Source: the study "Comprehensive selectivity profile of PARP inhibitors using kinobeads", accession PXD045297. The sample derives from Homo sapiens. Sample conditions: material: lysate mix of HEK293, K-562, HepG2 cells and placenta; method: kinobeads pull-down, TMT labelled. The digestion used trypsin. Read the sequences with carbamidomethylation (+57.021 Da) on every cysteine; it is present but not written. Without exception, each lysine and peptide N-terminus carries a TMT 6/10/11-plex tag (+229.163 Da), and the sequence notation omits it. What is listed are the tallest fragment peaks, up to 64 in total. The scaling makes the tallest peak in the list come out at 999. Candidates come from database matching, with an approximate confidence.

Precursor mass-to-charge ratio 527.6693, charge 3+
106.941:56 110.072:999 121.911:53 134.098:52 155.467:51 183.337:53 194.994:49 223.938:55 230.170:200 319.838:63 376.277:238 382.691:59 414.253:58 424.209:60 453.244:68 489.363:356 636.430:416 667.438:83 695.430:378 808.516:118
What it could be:
1. PSLPALHFIK (high, 99%)
Mods: only the fixed ones
Calculated monoisotopic mass: 1579.9856 Da
Mass error: +0.3 ppm
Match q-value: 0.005
Species: Homo sapiens
Neutral mass: 1579.986 Da
Order not shown by the fragments: P1-S2, L3-A5
Peak identities: 110.072 is imm(H), 636.430 is y3, 695.430 is b5, 489.363 is y2, 376.277 is y1, 230.170 is intact tag, 808.516 is b6, 667.438 is a5, 414.253 is b2